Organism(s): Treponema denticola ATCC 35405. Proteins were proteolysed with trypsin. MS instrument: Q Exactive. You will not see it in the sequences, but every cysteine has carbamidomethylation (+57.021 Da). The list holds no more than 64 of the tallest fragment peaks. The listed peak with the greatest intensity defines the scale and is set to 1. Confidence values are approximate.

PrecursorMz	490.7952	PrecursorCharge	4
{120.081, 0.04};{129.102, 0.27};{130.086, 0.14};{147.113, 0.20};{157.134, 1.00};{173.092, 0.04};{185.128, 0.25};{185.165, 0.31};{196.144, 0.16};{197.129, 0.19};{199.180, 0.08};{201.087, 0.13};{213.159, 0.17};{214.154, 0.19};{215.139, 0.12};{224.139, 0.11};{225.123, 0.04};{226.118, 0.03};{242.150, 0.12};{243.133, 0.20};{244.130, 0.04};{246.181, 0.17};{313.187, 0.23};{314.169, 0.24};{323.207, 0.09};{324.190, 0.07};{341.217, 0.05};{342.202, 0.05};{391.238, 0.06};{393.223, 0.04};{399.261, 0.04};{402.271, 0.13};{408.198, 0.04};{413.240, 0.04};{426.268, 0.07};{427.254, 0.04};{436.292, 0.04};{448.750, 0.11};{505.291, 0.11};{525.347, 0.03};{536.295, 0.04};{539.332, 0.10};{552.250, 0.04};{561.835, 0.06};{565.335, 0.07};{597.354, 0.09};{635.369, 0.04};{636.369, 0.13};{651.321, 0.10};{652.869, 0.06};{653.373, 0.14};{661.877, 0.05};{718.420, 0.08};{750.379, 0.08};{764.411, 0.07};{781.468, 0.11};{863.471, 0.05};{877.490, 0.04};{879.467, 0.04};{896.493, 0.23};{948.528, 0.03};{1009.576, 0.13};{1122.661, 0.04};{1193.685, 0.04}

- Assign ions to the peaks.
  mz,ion
157.134,a2
185.165,LV-CO internal
129.102,y1-H2O
185.128,b2
314.169,LEA internal
313.187,b3
896.493,y8
243.133,LE internal
147.113,y1
214.154,IQ-CO internal
246.181,y2
213.159,LV internal
130.086,y1-NH3
653.373,y6
1009.576,y9
402.271,y4
201.087,EA internal
242.150,IQ internal
215.139,LE-CO internal
448.750,y8^2+
781.468,y7
505.291,y9^2+
539.332,y5
597.354,y11^2+
718.420,y13^2+
324.190,VLE-H2O internal
426.268,b4
561.835,y10^2+
652.869,y12-H2O^2+
391.238,y7^2+
342.202,VLE internal
341.217,QLV internal
661.877,y12^2+
408.198,NHGV internal
879.467,y8-NH3
173.092,EA-CO internal
427.254,LEAL internal
1122.661,y10
413.240,VLEA internal
225.123,LE-H2O internal
393.223,HGVV internal
244.130,DK internal

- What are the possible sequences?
  AIQLVLEALIDKNHGVVK
Confidence in the match: 99%